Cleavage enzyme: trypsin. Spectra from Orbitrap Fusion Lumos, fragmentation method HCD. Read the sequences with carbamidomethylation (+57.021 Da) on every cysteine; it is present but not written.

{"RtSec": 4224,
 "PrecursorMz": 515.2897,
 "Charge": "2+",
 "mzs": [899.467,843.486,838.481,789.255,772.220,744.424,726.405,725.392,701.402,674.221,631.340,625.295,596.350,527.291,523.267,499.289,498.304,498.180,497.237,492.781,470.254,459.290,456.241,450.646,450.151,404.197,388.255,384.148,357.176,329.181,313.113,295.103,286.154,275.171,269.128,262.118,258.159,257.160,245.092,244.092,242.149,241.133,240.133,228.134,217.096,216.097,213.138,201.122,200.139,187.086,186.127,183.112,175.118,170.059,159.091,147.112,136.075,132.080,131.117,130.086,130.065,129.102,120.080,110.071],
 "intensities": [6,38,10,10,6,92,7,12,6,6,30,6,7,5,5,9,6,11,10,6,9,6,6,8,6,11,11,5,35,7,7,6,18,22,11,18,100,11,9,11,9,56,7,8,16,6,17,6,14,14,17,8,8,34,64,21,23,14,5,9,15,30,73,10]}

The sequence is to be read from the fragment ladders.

At charge 2+, a precursor m/z of 515.2897 gives a neutral mass of 1028.565 Da.

y series, read from the C-terminus, starting from water plus a proton (19.018):
y1 147.112: +128.094 = K
y2 275.171: +128.059 = Q
y3 388.255: +113.084 = L/I
y5 631.340: +243.085 = possibly D + Q, or E + N, or G + W (order not shown)
y6 744.424: +113.084 = L/I
y7 843.486: +99.062 = V
How far from the last y ion to MH+? 186.09 = W

These singly charged ions give only part of the sequence: WVL[gap 243.085]LQK. Leu and Ile weigh the same, so both are written L.

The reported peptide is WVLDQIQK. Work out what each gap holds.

243.085 = DQ (calculated 243.086)
The whole peptide comes to 1028.565 Da, against 1028.565 measured.

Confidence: 0.99
Peaks accounted for: 258.159 a2, 744.424 y6, 159.091 W immonium, 843.486 y7, 357.176 int LDQ, 631.340 y5, 129.102 y1-H2O, 275.171 y2, 147.112 y1, 286.154 b2, 388.255 y3, 257.160 y2-H2O, 130.086 y1-NH3, 499.289 y4-NH3, 625.295 b5-NH3, 498.304 y4-H2O, 456.241 int VLDQ
Likely also present: FNINSQLEHLQAK, charge 3, m/z 514.61; its peaks: 262.118 b2, 459.290 y4, 596.350 y5, 725.392 y6, 838.481 y7